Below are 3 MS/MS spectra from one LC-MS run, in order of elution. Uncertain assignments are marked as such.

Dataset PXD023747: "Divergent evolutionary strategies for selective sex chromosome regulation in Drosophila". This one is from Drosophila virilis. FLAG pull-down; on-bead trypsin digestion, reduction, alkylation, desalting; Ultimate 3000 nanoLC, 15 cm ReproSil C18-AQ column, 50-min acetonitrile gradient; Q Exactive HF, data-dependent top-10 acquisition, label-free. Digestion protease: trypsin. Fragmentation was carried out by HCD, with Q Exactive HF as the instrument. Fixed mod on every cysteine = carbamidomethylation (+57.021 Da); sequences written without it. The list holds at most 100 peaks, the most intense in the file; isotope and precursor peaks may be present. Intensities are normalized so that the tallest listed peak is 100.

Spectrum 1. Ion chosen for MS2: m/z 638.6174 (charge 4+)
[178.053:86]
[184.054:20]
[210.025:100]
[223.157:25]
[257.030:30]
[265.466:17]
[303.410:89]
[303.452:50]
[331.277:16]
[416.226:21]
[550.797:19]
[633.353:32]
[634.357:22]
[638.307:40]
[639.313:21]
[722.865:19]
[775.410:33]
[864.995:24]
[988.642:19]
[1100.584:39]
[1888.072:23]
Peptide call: AKHIPFQVATTKKPSSPVASTAGVK at M+1 [60%]
Measured neutral mass: 2550.440 Da (M+1 peak)
Peak annotations: 550.797 = y12 2+, 633.353 = y7, 634.357 = y7 isotope, 864.995 = y18 2+, 1100.584 = y12

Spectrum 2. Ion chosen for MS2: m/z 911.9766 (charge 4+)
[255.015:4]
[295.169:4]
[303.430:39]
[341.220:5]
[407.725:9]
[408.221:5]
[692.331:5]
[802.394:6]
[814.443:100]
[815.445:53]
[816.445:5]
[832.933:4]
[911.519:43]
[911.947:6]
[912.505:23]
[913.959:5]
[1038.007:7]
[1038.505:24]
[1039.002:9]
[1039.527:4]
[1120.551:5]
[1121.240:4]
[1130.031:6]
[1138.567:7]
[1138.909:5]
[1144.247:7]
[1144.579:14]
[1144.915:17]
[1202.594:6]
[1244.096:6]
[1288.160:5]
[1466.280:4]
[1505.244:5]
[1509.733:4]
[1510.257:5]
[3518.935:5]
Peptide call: IVAGVNASAALTGAAGRKDSIDSNSSSNTIPLTSGPSR at M+2 [50%]
Measured neutral mass: 3643.877 Da (M+2 peak)
Peak annotations: 341.220 = b4, 407.725 = y8 2+, 814.443 = y8, 815.445 = y8 isotope, 816.445 = y8 2nd isotope, 1144.247 = y36 3+, 1144.579 = y36 3+ isotope, 1144.915 = y36 3+ 2nd isotope

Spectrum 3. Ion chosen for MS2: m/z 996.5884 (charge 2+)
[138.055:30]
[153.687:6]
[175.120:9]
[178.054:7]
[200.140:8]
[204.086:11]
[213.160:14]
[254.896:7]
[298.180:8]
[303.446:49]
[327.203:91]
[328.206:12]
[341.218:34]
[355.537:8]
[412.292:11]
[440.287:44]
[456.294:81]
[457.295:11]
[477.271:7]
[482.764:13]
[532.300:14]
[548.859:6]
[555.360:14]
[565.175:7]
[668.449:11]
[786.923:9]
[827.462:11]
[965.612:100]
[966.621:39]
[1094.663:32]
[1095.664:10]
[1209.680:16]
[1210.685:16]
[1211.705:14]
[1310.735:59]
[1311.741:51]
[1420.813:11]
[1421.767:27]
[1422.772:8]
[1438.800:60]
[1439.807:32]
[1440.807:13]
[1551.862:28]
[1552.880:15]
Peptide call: LVNLLQTDEPSIIVPALR at M+1 [99%]
Calculated monoisotopic mass: 1990.1463 Da
Protein match: Alpha Karyopherin-2 (Dvir\alphaKap2, B4M9E0)
Protein positions: 286-303
Measured neutral mass: 1991.162 Da (M+1 peak)
Peak annotations: 175.120 = y1, 213.160 = b2, 327.203 = b3, 328.206 = b3 isotope, 341.218 = int NLL, 412.292 = a4, 440.287 = b4, 456.294 = y4, 457.295 = y4 isotope, 555.360 = y5, 668.449 = y6, 965.612 = y9, 966.621 = y9 isotope, 1094.663 = y10, 1095.664 = y10 isotope, 1209.680 = y11, 1210.685 = y11 isotope, 1310.735 = y12, 1311.741 = y12 isotope, 1421.767 = y13-NH3, 1422.772 = y13-NH3 isotope, 1438.800 = y13, 1439.807 = y13 isotope, 1440.807 = y13 2nd isotope, 1551.862 = y14